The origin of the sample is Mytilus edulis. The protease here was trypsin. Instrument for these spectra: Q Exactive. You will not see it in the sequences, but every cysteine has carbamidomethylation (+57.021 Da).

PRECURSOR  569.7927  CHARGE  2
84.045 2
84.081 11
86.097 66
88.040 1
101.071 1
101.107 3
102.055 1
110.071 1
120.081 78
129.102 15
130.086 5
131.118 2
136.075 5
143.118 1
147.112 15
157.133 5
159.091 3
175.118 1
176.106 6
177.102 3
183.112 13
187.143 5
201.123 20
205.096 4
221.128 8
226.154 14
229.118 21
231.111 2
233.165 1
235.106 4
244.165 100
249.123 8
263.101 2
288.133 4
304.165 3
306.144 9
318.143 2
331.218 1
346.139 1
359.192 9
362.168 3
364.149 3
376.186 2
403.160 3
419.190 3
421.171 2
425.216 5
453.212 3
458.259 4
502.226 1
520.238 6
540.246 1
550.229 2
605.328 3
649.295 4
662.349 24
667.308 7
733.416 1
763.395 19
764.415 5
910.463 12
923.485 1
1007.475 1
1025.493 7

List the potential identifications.
LDFTGFVDPK 0.99

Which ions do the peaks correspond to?
imm. K-NH3	84.081
imm. L/I	86.097
imm. D	88.040
imm. K	101.107
imm. F	120.081
y1-H2O	129.102
y1-NH3	130.086
y1	147.112
GF-CO internal	177.102
a2	201.123
GF internal	205.096
FT-CO internal	221.128
y2-H2O	226.154
b2	229.118
FT-H2O internal	231.111
DF-CO internal	235.106
y2	244.165
FT internal	249.123
DF internal	263.101
FTG-H2O internal	288.133
GFV internal	304.165
FTG internal	306.144
DFT-H2O internal	346.139
y3	359.192
FVD internal	362.168
DFT internal	364.149
b3	376.186
GFVD internal	419.190
DFTG internal	421.171
FTGF internal	453.212
y4	458.259
y5	605.328
y6	662.349
y7	763.395
y8	910.463
y9-H2O	1007.475
y9	1025.493

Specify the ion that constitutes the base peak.
m/z 244.165 is identified as y2, representing the last 2 residues (PK), charge 1+.

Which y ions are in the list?
y1, y2, y3, y4, y5, y6, y7, y8 and y9.